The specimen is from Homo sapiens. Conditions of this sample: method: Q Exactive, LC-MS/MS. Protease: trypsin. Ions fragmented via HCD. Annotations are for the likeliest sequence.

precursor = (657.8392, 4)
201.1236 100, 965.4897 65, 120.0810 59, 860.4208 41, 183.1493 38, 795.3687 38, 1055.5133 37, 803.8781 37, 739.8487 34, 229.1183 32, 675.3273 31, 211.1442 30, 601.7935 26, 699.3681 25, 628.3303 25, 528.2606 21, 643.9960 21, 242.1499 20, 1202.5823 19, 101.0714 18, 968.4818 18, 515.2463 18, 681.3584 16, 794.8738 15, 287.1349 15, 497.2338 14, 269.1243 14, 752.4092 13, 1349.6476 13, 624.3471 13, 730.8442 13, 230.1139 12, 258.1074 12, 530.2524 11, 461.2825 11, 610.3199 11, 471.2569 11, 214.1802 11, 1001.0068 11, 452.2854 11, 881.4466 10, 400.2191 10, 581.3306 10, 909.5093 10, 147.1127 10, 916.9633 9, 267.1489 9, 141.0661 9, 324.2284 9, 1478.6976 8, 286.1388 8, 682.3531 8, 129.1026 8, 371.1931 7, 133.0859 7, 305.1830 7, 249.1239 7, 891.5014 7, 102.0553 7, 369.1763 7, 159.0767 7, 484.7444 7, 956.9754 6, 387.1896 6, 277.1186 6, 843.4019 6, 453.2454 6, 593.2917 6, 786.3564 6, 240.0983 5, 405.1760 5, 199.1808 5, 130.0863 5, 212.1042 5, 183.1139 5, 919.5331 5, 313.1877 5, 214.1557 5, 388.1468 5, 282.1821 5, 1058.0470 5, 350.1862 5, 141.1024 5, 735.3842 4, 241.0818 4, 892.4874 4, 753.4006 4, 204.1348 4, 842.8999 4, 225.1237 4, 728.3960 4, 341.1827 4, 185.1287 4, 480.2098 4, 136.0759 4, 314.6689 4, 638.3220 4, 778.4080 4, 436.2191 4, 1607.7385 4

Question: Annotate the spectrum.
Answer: 101.0714 (imm Q), 102.0553 (imm E), 120.0810 (imm F), 129.1026 (y1-H2O), 130.0863 (y1-NH3), 136.0759 (imm Y), 141.0661 (internal-GT-H2O), 147.1127 (y1), 159.0767 (internal-GT), 183.1493 (internal-PI-CO), 185.1287 (internal-LA), 201.1236 (a2), 204.1348 (y2), 211.1442 (internal-PI), 212.1042 (internal-TQ-H2O), 214.1557 (internal-QL-CO), 229.1183 (b2), 230.1139 (internal-TQ), 240.0983 (internal-QE-H2O), 242.1499 (internal-QL), 249.1239 (internal-EF-CO), 258.1074 (internal-QE), 269.1243 (internal-GTQ-H2O), 277.1186 (internal-EF), 282.1821 (internal-LAP), 286.1388 (b3), 287.1349 (internal-GTQ), 305.1830 (y3), 313.1877 (internal-QLA), 324.2284 (internal-PII), 369.1763 (b4-H2O), 371.1931 (internal-IQE), 387.1896 (b4), 400.2191 (internal-LGTQ), 405.1760 (internal-QEF), 452.2854 (internal-PIIQ), 461.2825 (y4), 484.7444 (y8 2+), 497.2338 (b5-H2O), 515.2463 (b5), 528.2606 (y9 2+), 581.3306 (internal-PIIQE), 601.7935 (y10 2+), 610.3199 (b6-H2O), 624.3471 (y5), 628.3303 (b6), 643.9960 (y16 3+), 675.3273 (y11 2+), 681.3584 (b7-H2O), 699.3681 (b7), 728.3960 (internal-PIIQEF), 730.8442 (y12-H2O 2+), 735.3842 (y6-NH3), 739.8487 (y12 2+), 752.4092 (y6), 778.4080 (b8-H2O), 794.8738 (y13-H2O 2+), 795.3687 (y13-NH3 2+), 803.8781 (y13 2+), 860.4208 (y14 2+), 881.4466 (y7), 891.5014 (b9-H2O), 909.5093 (b9), 916.9633 (y15 2+), 956.9754 (y16-NH3 2+), 965.4897 (y16 2+), 968.4818 (y8), 1001.0068 (y17 2+), 1055.5133 (y9), 1202.5823 (y10), 1349.6476 (y11), 1478.6976 (y12)

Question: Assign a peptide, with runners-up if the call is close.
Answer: DLGTQLAPIIQEFFSSEQYRTGK
Posterior probability: 0.99
Other contenders: -

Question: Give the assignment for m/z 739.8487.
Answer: The ion observed at m/z 739.8487 is y12 2+. It represents the last 12 residues (EFFSSEQYRTGK), charge 2+.

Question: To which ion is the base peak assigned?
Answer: The peak at m/z 201.1236 is the ion a2, which here means the first 2 residues (DL), charge 1+, minus CO.

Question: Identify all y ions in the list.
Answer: y1, y2, y3, y4, y5, y6, y7, y8, y9, y10, y11, y12, y13, y14, y15, y16 and y17.

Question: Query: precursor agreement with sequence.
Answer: Computed m/z 657.8381, giving +1.7 ppm error.